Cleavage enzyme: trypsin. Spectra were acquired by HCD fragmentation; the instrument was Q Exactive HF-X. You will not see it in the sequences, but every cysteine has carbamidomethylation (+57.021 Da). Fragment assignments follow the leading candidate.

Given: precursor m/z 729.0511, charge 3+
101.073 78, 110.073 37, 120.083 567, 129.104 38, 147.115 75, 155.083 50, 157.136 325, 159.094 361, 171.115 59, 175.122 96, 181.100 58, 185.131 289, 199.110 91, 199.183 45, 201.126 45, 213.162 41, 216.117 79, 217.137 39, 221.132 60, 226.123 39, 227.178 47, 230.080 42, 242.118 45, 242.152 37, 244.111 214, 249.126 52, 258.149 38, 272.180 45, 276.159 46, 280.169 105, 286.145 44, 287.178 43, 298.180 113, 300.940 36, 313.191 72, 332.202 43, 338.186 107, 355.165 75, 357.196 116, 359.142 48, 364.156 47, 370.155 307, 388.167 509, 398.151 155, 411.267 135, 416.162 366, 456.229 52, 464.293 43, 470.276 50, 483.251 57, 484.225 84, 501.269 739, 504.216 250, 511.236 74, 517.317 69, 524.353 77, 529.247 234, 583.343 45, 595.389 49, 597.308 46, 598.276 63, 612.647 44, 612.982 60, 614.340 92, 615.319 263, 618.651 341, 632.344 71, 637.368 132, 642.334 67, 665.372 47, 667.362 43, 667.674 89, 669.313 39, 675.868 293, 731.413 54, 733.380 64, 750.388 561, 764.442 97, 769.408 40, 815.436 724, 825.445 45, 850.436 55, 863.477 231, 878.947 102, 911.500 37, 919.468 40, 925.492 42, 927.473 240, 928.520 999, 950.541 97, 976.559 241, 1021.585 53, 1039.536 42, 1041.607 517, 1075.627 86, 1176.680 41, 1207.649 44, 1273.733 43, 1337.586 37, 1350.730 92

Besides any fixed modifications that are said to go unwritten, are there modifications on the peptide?
No.

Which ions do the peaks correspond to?
101.073 [immonium Q]; 110.073 [immonium H]; 120.083 [immonium F]; 157.136 [a2]; 175.122 [y1]; 185.131 [b2]; 242.118 [internal PGS]; 332.202 [b3]; 504.216 [internal PGSFD]; 517.317 [y4]; 614.340 [y5-H2O]; 615.319 [y5-NH3]; 618.651 [y17+++]; 632.344 [y5]; 667.362 [y12-NH3++]; 667.674 [y18+++]; 675.868 [y12++]; 731.413 [y6]; 733.380 [y13++]; 850.436 [y15++]; 878.947 [y16++]; 925.492 [y8]; 927.473 [y17++]; 1039.536 [y9]; 1350.730 [y12]

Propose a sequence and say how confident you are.
1. ALFPGSFDPLTNGHVDTIQR - confident
Likely co-fragmented peptide: FTDAASVVIVDYR, 2+, precursor 728.39. Ions: 249.126 [b2]; 338.186 [y2]; 364.156 [b3]; 665.372 [y5]; 764.442 [y6]; 950.541 [y8]; 1021.585 [y9]; 1207.649 [y11]